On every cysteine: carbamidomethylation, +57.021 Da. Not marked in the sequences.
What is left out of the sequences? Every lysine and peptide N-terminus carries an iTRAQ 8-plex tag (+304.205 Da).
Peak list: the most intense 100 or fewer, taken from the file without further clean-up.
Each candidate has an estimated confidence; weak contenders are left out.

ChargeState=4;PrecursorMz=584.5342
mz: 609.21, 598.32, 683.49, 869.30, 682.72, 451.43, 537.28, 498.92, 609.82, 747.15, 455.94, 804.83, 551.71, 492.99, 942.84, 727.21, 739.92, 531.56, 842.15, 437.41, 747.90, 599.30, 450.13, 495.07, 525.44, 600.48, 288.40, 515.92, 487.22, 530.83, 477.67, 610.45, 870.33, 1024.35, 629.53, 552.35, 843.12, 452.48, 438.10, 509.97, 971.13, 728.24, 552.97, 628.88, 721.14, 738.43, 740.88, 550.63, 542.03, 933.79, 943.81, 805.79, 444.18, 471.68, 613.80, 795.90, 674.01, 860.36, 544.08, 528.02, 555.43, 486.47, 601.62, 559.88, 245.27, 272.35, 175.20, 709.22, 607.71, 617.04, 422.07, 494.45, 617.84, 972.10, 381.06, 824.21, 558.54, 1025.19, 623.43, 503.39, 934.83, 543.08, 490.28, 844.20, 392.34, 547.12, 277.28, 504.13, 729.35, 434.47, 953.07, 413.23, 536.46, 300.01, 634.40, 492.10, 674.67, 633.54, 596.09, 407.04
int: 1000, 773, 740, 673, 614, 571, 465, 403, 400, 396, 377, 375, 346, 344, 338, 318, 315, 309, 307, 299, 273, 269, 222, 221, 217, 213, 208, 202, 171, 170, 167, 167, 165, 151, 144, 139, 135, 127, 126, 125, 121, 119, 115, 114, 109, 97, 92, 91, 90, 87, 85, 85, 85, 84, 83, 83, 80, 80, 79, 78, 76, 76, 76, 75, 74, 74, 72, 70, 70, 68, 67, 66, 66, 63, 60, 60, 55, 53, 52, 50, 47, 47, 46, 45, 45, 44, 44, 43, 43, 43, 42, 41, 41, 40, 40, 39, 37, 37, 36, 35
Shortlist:
1. RGEIIDNDM(ox)EDEFYLR [high]
Modified residues: oxidation on M9; Chemical formula: C93[13C]7H155N26[15N]O35S; Theoretical neutral mass: 2334.1105 Da; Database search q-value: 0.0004; Protein: Beta-catenin-like protein 1 (Ctnnbl1, Q4V8K2); Residues: 469-484; Neutral mass: 2334.108 Da; Order not fixed by the main ion series: R1-I5
Annotated peaks: 175.20 y1; 437.41 b5++; 451.43 y3; 452.48 y3 13C; 490.28 a2; 495.07 b6++; 551.71 b7++; 559.88 y8++; 598.32 y4; 599.30 y4 13C; 609.21 b8++; 674.01 b9-H2O++ or y10++; 682.72 b9++; 727.21 y5; 728.24 y5 13C; 738.43 b10-H2O++; 747.15 b10++; 795.90 b11-H2O++; 804.83 b11++; 842.15 y6; 843.12 y6 13C; 869.30 b12++; 942.84 b13++; 1024.35 b14++

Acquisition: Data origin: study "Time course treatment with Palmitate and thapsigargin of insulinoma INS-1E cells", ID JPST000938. The origin of the sample is Rattus rattus. Experimental condition: material: INS-1E insulinoma cells; strain: INS-1E. The digestion used trypsin. Precursors were fragmented using CID; instrument: LTQ Orbitrap Velos. Low-resolution MS/MS; allow 0.5 m/z on fragment masses.